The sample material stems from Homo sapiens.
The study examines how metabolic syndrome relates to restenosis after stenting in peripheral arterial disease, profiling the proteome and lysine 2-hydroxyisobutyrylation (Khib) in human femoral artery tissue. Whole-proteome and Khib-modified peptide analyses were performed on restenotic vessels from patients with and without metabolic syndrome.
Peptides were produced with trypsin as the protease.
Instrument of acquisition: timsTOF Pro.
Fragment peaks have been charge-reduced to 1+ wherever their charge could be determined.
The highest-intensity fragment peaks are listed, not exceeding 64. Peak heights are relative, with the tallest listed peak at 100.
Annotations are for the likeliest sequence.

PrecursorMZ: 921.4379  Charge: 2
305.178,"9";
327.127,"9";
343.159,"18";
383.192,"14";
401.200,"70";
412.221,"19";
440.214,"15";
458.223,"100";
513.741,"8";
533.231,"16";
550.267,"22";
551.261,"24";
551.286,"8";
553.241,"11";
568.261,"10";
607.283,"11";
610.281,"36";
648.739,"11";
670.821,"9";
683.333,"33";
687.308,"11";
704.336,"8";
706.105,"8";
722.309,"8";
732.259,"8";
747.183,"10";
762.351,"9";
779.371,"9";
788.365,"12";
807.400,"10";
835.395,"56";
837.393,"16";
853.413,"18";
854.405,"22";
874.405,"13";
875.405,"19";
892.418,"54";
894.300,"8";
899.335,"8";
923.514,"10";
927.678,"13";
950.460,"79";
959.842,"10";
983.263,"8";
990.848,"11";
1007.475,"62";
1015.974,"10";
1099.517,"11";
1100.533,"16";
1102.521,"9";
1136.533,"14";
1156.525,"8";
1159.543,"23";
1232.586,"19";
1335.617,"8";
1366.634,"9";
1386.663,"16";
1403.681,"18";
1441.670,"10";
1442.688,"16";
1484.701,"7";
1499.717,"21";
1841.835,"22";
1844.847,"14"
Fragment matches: [(610.281, "y7"), (835.395, "y9"), (892.418, "y10"), (950.460, "b10"), (1007.475, "b11"), (1232.586, "b13"), (1386.663, "b15"), (874.405, "y10-18"), (762.351, "b17-17^2")]
Assignment: RGPPGAPGEMGPQGPPGEPG [0.55] or something unlisted [0.45]
Measured neutral mass: 1840.861 Da